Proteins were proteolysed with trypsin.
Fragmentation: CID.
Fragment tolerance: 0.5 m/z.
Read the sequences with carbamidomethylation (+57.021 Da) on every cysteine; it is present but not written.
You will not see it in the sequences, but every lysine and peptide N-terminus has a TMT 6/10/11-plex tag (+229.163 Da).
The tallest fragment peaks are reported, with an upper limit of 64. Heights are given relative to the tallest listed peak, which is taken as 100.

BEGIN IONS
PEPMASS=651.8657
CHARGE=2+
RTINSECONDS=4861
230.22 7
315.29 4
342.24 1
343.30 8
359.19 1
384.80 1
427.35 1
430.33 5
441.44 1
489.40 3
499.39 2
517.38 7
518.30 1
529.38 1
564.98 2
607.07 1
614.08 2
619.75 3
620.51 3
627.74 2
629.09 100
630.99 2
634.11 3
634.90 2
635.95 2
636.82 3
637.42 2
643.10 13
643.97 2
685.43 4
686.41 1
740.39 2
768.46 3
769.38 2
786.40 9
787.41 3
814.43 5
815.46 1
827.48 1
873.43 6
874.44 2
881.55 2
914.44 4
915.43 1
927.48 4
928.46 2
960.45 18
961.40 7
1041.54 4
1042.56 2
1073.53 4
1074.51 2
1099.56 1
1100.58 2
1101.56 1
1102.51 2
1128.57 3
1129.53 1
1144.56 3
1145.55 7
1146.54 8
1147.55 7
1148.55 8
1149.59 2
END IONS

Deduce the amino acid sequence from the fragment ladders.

Neutral precursor mass: 1301.717 Da, from m/z 651.8657 at charge 2+.

y ladder from the C-terminus, baseline water + proton = 19.018:
y 786.40: +767.38 = an unassigned stretch
y 873.43: +87.03 = S
y 960.45: +87.02 = S
From the final y ion to the full peptide (MH+): 342.27 = L/I with the terminal +229.16

From the N-terminus, the b series, with one proton (1.007) as its origin:
b1 343.30: +342.29 = L/I with the terminal +229.16
b2 430.33: +87.03 = S
b3 517.38: +87.05 = S
b5 685.43: +168.05 = a gap consistent with A + P
b6 814.43: +129.00 = possibly E
b7 927.48: +113.05 = L/I
b8 1041.54: +114.06 = N
b9 1128.57: +87.03 = S
How far from the last b ion to MH+ minus water? 156.14 = R

That gives LSS(168.05 Da)(129.00 Da)LNSR; these steps do not settle the rest. L stands for leucine or isoleucine, which have the same mass.

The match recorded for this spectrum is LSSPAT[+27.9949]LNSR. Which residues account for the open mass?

The gap of 168.05 is PA, calculated 168.090.
The gap of 129.00 is T[+27.9949], calculated 129.043.
The peptide's calculated mass is 1301.714 Da.

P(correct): 90%
Matched peaks:
m/z 786.40: y7
m/z 873.43: y8
m/z 960.45: y9
m/z 343.30: b1
m/z 430.33: b2
m/z 517.38: b3
m/z 685.43: b5
m/z 814.43: b6
m/z 927.48: b7
m/z 1041.54: b8
m/z 1128.57: b9
m/z 768.46: y7-H2O
m/z 499.39: b3-H2O
m/z 315.29: a1
m/z 643.10: parent-H2O++
m/z 518.30: b3 isotope
m/z 686.41: b5 isotope
m/z 787.41: y7 isotope
m/z 815.46: b6 isotope
m/z 874.44: y8 isotope
m/z 928.46: b7 isotope
m/z 961.40: y9 isotope
m/z 1042.56: b8 isotope
m/z 1129.53: b9 isotope